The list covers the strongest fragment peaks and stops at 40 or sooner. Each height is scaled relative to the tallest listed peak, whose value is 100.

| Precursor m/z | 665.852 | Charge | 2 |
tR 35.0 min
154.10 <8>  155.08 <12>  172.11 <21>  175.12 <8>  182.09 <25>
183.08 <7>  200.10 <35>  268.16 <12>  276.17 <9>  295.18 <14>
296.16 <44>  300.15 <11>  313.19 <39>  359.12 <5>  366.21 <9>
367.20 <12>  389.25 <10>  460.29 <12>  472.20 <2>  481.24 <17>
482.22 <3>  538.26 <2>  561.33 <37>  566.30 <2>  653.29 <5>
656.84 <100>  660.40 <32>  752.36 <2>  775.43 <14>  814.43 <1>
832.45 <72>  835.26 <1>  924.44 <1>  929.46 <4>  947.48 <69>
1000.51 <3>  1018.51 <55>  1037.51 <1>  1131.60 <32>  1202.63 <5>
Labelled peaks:
175.12,y1
276.17,y2
389.25,y3
460.29,y4
561.33,y5
660.40,y6
775.43,y7
832.45,y8
947.48,y9
1018.51,y10
1131.60,y11
566.30,y11 2+
1202.63,y12
200.10,b2
313.19,b3
814.43,y8-H2O
929.46,y9-H2O
1000.51,y10-H2O
182.09,b2-H2O
183.08,b2-NH3
295.18,b3-H2O
296.16,b3-NH3
366.21,b4-H2O
367.20,b4-NH3
481.24,b5-H2O
482.22,b5-NH3
538.26,b6-H2O
653.29,b7-H2O
752.36,b8-H2O
924.44,b10-H2O
1037.51,b11-H2O
172.11,a2
656.84,prec-H2O 2+
300.15,int. LAD
359.12,int. ADGD
First choice: QALADGDVTALTR [99%]
Molecular formula: C55H95N17O21
Calculated mass: 1329.6888 Da
Species: Mycolicibacterium smegmatis
Observed mass: 1329.689 Da
Order not fixed by the main ion series: none

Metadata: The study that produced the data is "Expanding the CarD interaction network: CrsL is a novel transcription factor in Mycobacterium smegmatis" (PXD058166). The sample was obtained from Mycolicibacterium smegmatis. Sample conditions: material: cells; genotype: CarD-FLAG; treatment: anhydrotetracycline induction; dose: 1 ng/mL anhydrotetracycline; time: exponential phase (6 h); medium: Middlebrook 7H9 with 0.2% glycerol and 0.05% Tween 80; extract: anti-FLAG immunoprecipitation eluate. Cleaved with trypsin. Recorded with HCD fragmentation (instrument: Orbitrap Fusion Lumos).